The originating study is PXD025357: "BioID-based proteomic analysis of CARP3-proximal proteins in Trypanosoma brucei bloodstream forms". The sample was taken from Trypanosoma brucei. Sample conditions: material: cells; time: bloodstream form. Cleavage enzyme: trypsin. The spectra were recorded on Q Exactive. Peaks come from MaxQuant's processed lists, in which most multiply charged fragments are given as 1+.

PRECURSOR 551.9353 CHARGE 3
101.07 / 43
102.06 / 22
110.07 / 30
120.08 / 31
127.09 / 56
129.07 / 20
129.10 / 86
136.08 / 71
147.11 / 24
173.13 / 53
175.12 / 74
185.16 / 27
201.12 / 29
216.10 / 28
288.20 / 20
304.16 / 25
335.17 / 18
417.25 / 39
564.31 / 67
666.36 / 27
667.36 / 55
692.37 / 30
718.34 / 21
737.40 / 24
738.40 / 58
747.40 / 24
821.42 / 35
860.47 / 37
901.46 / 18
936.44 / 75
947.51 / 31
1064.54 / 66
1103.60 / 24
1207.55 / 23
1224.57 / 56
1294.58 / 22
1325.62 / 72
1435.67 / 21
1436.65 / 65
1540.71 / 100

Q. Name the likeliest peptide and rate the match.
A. {"LSQTC[Carbamidomethyl]KDEQFLER": "99%"}

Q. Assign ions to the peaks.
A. 101.07 is Imm-Q; 102.06 is Imm-E; 120.08 is Imm-F; 173.13 is a2; 175.12 is y1; 201.12 is b2; 216.10 is internal SQ; 304.16 is y2; 417.25 is y3; 564.31 is y4; 692.37 is y5; 718.34 is y11-H2O²⁺; 821.42 is y6; 936.44 is y7; 1064.54 is y8; 1207.55 is y9-NH3; 1224.57 is y9; 1325.62 is y10; 1435.67 is y11-H2O; 1436.65 is y11-NH3; 1540.71 is y12

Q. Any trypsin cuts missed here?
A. 1 missed: after K6.

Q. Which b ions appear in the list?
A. b2.

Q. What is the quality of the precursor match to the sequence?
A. m/z (calc) = 551.9349; error = +0.8 ppm.

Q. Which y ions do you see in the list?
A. y1, y2, y3, y4, y5, y6, y7, y8, y9, y10 and y12.